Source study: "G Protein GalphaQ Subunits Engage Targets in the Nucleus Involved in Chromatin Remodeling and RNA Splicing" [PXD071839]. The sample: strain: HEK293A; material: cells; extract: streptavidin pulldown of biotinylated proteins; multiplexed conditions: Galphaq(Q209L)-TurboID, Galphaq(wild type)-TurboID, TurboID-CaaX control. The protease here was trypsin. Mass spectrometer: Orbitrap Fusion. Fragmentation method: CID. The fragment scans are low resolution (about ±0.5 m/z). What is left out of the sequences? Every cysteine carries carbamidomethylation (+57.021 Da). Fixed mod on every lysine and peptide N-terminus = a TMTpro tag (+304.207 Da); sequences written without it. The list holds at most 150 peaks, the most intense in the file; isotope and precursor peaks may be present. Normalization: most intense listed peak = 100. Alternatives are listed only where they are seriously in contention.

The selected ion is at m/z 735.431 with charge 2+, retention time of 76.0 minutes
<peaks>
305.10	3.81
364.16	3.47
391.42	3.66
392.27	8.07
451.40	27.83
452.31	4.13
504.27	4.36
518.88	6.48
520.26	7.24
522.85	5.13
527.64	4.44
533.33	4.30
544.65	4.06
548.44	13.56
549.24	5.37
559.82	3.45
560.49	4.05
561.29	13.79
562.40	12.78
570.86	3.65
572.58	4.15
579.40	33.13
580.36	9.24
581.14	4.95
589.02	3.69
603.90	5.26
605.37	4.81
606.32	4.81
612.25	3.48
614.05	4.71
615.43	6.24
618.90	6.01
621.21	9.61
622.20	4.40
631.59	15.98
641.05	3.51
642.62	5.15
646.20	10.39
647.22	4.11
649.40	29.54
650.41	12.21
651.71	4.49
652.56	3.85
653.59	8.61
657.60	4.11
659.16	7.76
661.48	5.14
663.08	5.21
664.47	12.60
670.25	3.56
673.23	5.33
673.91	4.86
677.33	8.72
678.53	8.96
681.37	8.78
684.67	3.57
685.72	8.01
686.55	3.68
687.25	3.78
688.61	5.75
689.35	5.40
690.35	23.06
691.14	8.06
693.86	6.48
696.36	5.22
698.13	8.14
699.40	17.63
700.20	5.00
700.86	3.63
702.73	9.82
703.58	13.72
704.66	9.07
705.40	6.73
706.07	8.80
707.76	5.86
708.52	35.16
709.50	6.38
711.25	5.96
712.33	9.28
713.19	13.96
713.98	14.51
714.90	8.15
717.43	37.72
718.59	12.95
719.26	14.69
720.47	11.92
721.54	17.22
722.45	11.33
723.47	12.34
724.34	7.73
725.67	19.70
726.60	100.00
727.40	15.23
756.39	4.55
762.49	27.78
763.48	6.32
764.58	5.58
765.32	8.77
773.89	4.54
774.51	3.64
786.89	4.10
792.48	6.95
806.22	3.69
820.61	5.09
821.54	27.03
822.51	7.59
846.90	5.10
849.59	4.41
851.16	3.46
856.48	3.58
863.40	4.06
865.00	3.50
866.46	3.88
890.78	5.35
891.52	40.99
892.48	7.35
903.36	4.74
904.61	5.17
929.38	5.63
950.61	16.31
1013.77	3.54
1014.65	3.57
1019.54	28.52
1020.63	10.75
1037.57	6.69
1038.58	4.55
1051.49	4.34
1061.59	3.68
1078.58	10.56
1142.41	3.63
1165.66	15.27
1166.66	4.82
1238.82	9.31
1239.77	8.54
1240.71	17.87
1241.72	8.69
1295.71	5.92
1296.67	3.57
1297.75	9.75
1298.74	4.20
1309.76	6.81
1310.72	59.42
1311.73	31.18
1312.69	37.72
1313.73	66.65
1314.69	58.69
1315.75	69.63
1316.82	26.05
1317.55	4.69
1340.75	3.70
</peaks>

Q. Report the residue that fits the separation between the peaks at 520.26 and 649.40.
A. A difference of 129.14 is observed; it matches glutamate (E), residue mass 129.04.

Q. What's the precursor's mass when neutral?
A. Evaluating 2 × (m/z − 1.00728) gives 1468.847 Da.

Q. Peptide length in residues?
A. 7 amino acid residues.

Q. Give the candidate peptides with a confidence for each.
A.
- SQELEQK (99%)

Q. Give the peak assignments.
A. 726.60 -> parent-18^2+; 891.52 -> b5; 708.52 -> y3; 579.40 -> y2; 649.40 -> b3; 1019.54 -> b6; 451.40 -> y1; 762.49 -> b4; 821.54 -> y4; 950.61 -> y5; 650.41 -> b3 isotope; 1020.63 -> b6 isotope; 1078.58 -> y6; 580.36 -> y2 isotope; 392.27 -> b1; 822.51 -> y4 isotope; 892.48 -> b5 isotope; 520.26 -> b2; 709.50 -> y3 isotope; 763.48 -> b4 isotope; 452.31 -> y1 isotope; 1061.59 -> y6-17